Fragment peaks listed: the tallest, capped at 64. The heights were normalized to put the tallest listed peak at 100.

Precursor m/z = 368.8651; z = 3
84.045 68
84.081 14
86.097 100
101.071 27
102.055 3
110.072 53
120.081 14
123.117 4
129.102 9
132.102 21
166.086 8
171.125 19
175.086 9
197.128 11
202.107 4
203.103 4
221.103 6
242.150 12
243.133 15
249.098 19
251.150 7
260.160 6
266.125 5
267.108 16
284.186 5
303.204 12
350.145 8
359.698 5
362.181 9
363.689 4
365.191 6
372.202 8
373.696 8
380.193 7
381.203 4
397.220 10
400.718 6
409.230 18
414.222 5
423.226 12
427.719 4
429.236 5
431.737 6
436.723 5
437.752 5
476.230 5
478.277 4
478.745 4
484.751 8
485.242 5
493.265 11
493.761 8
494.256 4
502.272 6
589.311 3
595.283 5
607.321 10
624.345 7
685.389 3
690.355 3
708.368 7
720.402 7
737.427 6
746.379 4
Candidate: TEHINIHQL [99%]
Modified residues: none; Precursor mass error: +1.0 ppm; Share of listed intensity explained: 66%; Cleavages seen: 8 of 8; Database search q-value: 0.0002; Protein: Hematopoietic lineage cell-specific protein (HCLS1, P14317); Protein's organism: Homo sapiens; Measured neutral mass: 1103.573 Da; Order not fixed by the main ion series: none
Matched peaks: [(84.045, "Imm-E-18"), (86.097, "Imm-L/I"), (101.071, "Imm-Q"), (102.055, "Imm-E"), (110.072, "Imm-H"), (132.102, "y1"), (203.103, "a2"), (242.150, "y2-18"), (243.133, "y2-17"), (249.098, "int. EH-18"), (251.150, "int. HI"), (260.160, "y2"), (266.125, "int. HQ"), (267.108, "int. EH"), (350.145, "b3-18"), (365.191, "int. HIN"), (380.193, "y3-17"), (397.220, "y3"), (429.236, "y7-17^2"), (437.752, "y7^2"), (478.277, "int. HINI"), (493.265, "y8-18^2"), (493.761, "y8-17^2"), (502.272, "y8^2"), (595.283, "b5"), (607.321, "y5-17"), (624.345, "y5"), (690.355, "b6-18"), (708.368, "b6"), (720.402, "y6-17"), (737.427, "y6")]

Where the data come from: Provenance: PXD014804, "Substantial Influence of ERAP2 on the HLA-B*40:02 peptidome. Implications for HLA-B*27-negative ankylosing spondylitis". Source species: Homo sapiens. Take into account that no protease digestion was applied to these peptides. Instrument: Q Exactive (fragmentation by HCD).